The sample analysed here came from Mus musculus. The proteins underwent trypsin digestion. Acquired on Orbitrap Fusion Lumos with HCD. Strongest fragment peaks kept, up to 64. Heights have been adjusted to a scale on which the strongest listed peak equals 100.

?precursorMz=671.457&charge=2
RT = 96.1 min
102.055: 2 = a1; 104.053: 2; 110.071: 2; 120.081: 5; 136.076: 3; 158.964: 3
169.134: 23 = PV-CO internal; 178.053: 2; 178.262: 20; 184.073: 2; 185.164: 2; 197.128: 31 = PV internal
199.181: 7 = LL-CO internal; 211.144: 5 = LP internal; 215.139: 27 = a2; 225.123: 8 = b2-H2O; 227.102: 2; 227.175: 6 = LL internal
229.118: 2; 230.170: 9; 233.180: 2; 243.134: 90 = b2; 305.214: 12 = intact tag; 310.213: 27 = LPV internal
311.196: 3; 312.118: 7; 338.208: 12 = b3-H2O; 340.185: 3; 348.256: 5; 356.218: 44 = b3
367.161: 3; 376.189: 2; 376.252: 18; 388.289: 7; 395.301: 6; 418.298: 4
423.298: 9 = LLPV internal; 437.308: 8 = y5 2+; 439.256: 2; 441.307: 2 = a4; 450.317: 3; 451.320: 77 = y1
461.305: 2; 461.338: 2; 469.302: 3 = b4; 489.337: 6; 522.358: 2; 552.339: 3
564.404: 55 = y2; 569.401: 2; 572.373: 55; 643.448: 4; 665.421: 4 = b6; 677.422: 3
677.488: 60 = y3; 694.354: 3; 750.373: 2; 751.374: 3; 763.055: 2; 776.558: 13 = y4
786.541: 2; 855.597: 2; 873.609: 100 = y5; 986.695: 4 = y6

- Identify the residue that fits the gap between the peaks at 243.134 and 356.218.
  Gap 113.084: leucine or isoleucine (L/I), residue mass 113.084.

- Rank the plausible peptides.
  1) ELLLPVLIK[+304.2071] - almost certain, 99%

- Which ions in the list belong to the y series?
  y1, y2, y3, y4, y5 and y6.

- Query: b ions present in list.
  b2, b3, b4 and b6.

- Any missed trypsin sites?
  None were missed.